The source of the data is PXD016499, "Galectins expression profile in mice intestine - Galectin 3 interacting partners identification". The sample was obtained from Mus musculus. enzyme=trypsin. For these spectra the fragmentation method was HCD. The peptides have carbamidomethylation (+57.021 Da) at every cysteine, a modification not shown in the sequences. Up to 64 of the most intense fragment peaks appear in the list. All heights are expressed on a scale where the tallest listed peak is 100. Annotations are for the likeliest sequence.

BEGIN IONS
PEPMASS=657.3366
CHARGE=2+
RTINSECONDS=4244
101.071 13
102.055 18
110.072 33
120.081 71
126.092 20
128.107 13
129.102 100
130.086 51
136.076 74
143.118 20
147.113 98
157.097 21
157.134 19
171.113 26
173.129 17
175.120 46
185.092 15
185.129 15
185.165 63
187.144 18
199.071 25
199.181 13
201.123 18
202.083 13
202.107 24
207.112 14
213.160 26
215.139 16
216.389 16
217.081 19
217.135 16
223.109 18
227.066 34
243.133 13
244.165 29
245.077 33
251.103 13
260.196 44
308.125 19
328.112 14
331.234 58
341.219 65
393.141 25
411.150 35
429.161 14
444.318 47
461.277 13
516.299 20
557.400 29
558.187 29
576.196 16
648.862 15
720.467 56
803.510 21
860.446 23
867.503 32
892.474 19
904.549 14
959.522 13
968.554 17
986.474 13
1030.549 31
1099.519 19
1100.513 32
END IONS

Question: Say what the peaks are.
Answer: a1 at 102.06; y1-H2O at 129.10; y1-NH3 at 130.09; imm. Y at 136.08; y1 at 147.11; a2 at 217.08; b2-H2O at 227.07; b2 at 245.08; y2 at 260.20; b3-H2O at 328.11; y3 at 331.23; b4-H2O at 429.16; y4 at 444.32; int YLLA at 461.28; y5 at 557.40; b5-H2O at 576.20; y6 at 720.47; y7 at 867.50; y8-CH4SO at 904.55; y8 at 968.55

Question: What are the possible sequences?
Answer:
#1 EDTTM(+15.99)YLLALK | 99%

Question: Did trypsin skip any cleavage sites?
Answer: Missed sites: 0.